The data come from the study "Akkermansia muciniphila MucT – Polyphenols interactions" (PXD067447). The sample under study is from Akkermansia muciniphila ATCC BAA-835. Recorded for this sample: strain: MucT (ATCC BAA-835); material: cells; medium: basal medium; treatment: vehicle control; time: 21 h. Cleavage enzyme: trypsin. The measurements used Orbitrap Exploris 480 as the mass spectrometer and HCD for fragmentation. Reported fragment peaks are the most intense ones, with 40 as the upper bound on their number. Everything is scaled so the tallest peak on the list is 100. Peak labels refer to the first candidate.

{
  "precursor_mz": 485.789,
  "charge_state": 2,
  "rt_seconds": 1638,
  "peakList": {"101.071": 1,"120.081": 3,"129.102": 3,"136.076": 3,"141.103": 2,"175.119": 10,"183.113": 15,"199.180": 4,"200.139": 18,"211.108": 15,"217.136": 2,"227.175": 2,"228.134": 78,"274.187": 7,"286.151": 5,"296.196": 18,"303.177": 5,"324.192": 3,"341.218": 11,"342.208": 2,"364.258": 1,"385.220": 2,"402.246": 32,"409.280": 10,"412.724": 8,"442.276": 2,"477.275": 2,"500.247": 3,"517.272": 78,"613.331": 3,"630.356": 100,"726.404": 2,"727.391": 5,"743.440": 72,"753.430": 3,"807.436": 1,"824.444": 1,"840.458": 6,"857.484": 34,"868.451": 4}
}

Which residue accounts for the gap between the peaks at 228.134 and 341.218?
Peak-to-peak difference 113.084; matches leucine or isoleucine (L/I), residue mass 113.084.

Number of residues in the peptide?
Residues: 8.

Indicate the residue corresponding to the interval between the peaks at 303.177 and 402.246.
The spacing of 99.069 matches valine (V), whose residue mass is 99.068.

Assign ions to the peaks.
y1: 175.119
y2: 303.177
y3: 402.246
y4: 517.272
y5: 630.356
y6: 743.440
y7: 857.484
b2: 228.134
b3: 341.218
y2-17: 286.151
y3-17: 385.220
y4-17: 500.247
y5-17: 613.331
y7-17: 840.458
b2-17: 211.108
b3-17: 324.192
a2: 200.139
precursor-17^2: 477.275
int(IL-28): 199.180
int(IL): 227.175
imm Q: 101.071

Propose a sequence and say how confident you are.
LNILDVQR
How sure: 0.99